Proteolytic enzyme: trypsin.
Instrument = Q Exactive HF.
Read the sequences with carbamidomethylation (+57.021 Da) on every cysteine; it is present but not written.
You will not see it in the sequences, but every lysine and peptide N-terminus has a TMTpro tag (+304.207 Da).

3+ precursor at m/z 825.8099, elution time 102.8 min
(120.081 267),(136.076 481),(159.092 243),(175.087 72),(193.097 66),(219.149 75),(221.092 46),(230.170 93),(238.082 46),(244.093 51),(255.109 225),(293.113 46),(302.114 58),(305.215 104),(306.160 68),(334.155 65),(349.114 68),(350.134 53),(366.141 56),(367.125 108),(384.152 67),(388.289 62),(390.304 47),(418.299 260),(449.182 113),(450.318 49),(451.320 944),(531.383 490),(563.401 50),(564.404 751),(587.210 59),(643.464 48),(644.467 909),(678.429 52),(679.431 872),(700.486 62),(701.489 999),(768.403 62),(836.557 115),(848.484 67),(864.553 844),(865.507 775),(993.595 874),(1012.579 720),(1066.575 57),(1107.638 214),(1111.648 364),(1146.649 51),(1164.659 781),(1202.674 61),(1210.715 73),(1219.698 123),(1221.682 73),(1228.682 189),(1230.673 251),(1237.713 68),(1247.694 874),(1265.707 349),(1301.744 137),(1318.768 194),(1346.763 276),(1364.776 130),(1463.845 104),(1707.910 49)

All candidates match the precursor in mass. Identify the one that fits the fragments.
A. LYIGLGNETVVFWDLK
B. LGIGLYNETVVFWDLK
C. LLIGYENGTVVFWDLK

Answer: C
Matches (b and y ions) = 13 for A, 12 for B and 18 for C.

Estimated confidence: very high
Peak annotations: 120.081 = F immonium, 136.076 = Y immonium, 159.092 = W immonium, 193.097 = internal GY-28, 221.092 = internal GY, 244.093 = internal EN, 293.113 = internal YE, 302.114 = internal WD, 305.215 = cleaved tag, 306.160 = internal FW-28, 334.155 = internal FW, 350.134 = internal GYE, 390.304 = a1, 418.299 = b1, 449.182 = internal FWD, 451.320 = y1, 531.383 = b2, 564.404 = y2, 644.467 = b3, 679.431 = y3, 701.489 = b4, 836.557 = a5, 848.484 = y4-17, 864.553 = b5, 865.507 = y4, 993.595 = b6, 1012.579 = y5, 1107.638 = b7, 1111.648 = y6, 1146.649 = b8-18, 1164.659 = b8, 1210.715 = y7, 1237.713 = a9, 1247.694 = b9-18, 1265.707 = b9, 1346.763 = b10-18, 1364.776 = b10, 1463.845 = b11